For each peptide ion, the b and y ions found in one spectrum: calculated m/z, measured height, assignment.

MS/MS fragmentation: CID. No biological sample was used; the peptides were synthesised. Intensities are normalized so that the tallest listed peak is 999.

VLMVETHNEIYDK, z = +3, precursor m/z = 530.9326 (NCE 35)
213.105 765 y3^2
213.160 765 b2
262.140 11 y2
269.647 7 y4^2
334.169 1 y5^2
344.200 122 b3
391.190 8 y6^2
405.713 16 b7^2
425.203 64 y3
443.269 92 b4
459.719 44 y7^2
510.243 305 y8^2
538.287 57 y4
572.311 53 b5
574.765 260 y9^2
583.797 33 b10^2
624.299 832 y10^2
665.329 247 b11^2
667.330 23 y5
722.842 31 b12^2
746.361 999 y12^2
781.373 36 y6
810.418 6 b7
918.432 13 y7
924.461 2 b8
1019.479 16 y8
1053.503 14 b9
1148.522 10 y9
1166.587 2 b10
1247.590 1 y10

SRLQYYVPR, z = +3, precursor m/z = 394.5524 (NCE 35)
175.119 89 y1
179.116 2 b3^2
186.124 32 y3^2
243.145 76 b4^2
244.140 23 b2
267.655 77 y4^2
272.172 230 y2
324.677 189 b5^2
349.187 123 y5^2
357.224 51 b3
371.240 330 y3
406.208 184 b6^2
413.216 14 y6^2
455.743 193 b7^2
469.758 60 y7^2
485.283 200 b4
504.269 999 b8^2
534.303 247 y4
648.346 86 b5
697.367 72 y5
811.410 17 b6
910.478 3 b7

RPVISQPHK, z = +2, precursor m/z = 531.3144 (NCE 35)
254.161 37 b2
255.145 4 y4^2
284.172 25 y2
341.206 21 b6^2
353.230 25 b3
355.203 22 y6^2
381.224 264 y3
389.732 100 b7^2
404.737 26 y7^2
453.264 222 y8^2
458.262 665 b8^2
466.314 210 b4
509.283 313 y4
553.346 90 b5
596.315 26 y5
681.404 999 b6
778.457 79 b7
905.520 197 y8
915.516 297 b8

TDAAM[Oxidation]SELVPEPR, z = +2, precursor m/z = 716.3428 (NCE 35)
217.082 4 b2
272.172 89 y2
288.119 8 b3
359.156 6 b4
401.214 11 y3
463.751 1 y8^2
498.267 999 y4
506.192 28 b5
537.268 3 y9^2
572.787 11 y10^2
593.224 10 b6
597.336 173 y5
608.306 28 y11^2
710.420 45 y6
722.266 6 b7
835.350 115 b8
839.462 26 y7
926.494 65 y8
934.419 645 b9
1031.471 14 b10
1073.530 34 y9
1144.567 9 y10
1160.514 52 b11
1215.604 6 y11
1257.567 3 b12

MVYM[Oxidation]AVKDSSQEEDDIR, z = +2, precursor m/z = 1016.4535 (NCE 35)
288.203 193 y2
394.180 29 b3
403.230 233 y3
518.257 82 y4
521.241 21 b9^2
539.736 11 y9^2
541.215 84 b4
597.249 11 y10^2
612.252 146 b5
628.786 10 b11^2
647.299 381 y5
661.297 18 y11^2
693.307 15 b12^2
711.320 230 b6
746.350 53 y13^2
776.342 116 y6
815.342 12 b14^2
819.867 158 y14^2
839.415 72 b7
872.856 24 b15^2
901.399 321 y15^2
904.401 61 y7
929.398 24 b16^2
950.933 107 y16^2
954.442 370 b8
991.433 235 y8
1041.474 43 b9
1078.465 761 y9
1128.506 18 b10
1193.492 999 y10
1256.565 19 b11
1321.587 902 y11
1385.608 96 b12
1420.655 301 y12
1491.692 152 y13
1514.650 49 b13
1629.677 124 b14
1638.728 21 y14
1744.704 580 b15
1801.791 12 y15
1857.788 43 b16

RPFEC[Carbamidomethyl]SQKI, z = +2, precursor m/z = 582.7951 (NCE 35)
254.161 52 b2
260.197 160 y2
265.640 13 b4^2
318.163 5 y5^2
345.655 31 b5^2
388.255 24 y3
389.171 85 b6^2
401.230 87 b3
453.200 31 b7^2
475.287 25 y4
504.745 56 y8^2
517.248 391 b8^2
530.272 289 b4
635.318 108 y5
690.303 187 b5
764.361 18 y6
777.335 220 b6
905.393 999 b7
1008.482 53 y8
1033.488 69 b8

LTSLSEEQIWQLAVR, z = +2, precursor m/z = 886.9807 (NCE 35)
274.187 86 y2
302.171 5 b3
345.224 216 y3
415.255 12 b4
443.269 2 y7^2
458.309 291 y4
502.287 15 b5
507.298 5 y8^2
571.819 2 y9^2
586.367 468 y5
631.330 30 b6
636.341 2 y10^2
679.857 7 y11^2
736.399 30 y12^2
760.372 49 b7
772.446 999 y6
779.915 80 y13^2
830.439 30 y14^2
888.431 1 b8
1001.515 299 b9
1013.589 290 y8
1142.632 312 y9
1187.594 167 b10
1271.674 177 y10
1315.653 172 b11
1358.706 294 y11
1428.737 207 b12
1471.790 27 y12
1499.774 135 b13
1558.822 23 y13
1598.842 152 b14

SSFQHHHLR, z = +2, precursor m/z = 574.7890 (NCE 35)
175.071 94 b2
175.119 94 y1
281.664 21 y4^2
288.203 144 y2
294.132 22 b5^2
322.140 27 b3
350.194 46 y5^2
414.223 107 y6^2
425.262 399 y3
431.191 59 b7^2
450.198 58 b4
487.733 379 b8^2
487.757 379 y7^2
531.273 226 y8^2
562.321 999 y4
587.257 229 b5
699.380 341 y5
724.316 205 b6
827.438 93 y6
861.375 109 b7
974.459 174 b8
974.507 174 y7
1061.539 18 y8

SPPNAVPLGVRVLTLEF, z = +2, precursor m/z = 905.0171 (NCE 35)
282.145 2 b3
295.129 8 y2
396.188 9 b4
408.213 6 y3
467.225 49 b5
488.795 1 y8^2
509.261 13 y4
566.293 392 b6
594.348 2 b12^2
622.345 15 y5
622.374 15 y11^2
650.890 19 b13^2
663.346 7 b7
671.908 4 y12^2
701.414 39 b14^2
707.427 2 y13^2
721.413 11 y6
757.956 260 b15^2
764.448 4 y14^2
776.430 35 b8
812.975 201 y15^2
822.478 370 b16^2
833.452 12 b9
861.501 81 y16^2
877.514 127 y7
932.520 37 b10
976.583 14 y8
1033.604 59 y9
1088.621 20 b11
1146.688 11 y10
1187.690 24 b12
1243.741 999 y11
1300.774 68 b13
1342.809 66 y12
1401.821 30 b14
1413.846 16 y13
1514.905 26 b15
1527.889 8 y14
1624.942 59 y15

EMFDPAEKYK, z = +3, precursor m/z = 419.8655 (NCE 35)
147.113 2 y1
219.639 2 y3^2
261.090 4 b2
284.160 5 y4^2
310.176 5 y2
319.679 8 y5^2
368.205 720 y6^2
408.159 72 b3
425.719 467 y7^2
438.271 3 y3
474.710 1 b8^2
499.253 999 y8^2
523.186 20 b4
556.242 3 b9^2
564.773 6 y9^2
567.314 5 y4
620.238 3 b5
638.351 35 y5
691.276 1 b6
735.404 3 y6

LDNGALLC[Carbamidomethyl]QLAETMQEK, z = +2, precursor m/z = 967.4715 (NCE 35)
276.155 12 y2
343.161 12 b3
400.183 11 b4
404.214 59 y3
471.220 40 b5
475.237 1 y8^2
535.254 129 y4
539.266 62 y9^2
584.304 66 b6
619.281 17 y10^2
636.302 427 y5
675.823 3 y11^2
697.388 87 b7
732.365 15 y12^2
765.345 423 y6
796.395 47 y14^2
836.382 521 y7
853.416 219 y15^2
857.419 57 b8
910.930 22 y16^2
949.466 421 y8
985.477 61 b9
1077.525 260 y9
1098.561 158 b10
1169.598 134 b11
1237.555 999 y10
1298.641 172 b12
1350.639 633 y11
1399.689 56 b13
1463.723 336 y12
1530.729 46 b14
1534.760 35 y13
1591.782 42 y14
1658.788 54 b15
1705.825 1 y15
1787.830 52 b16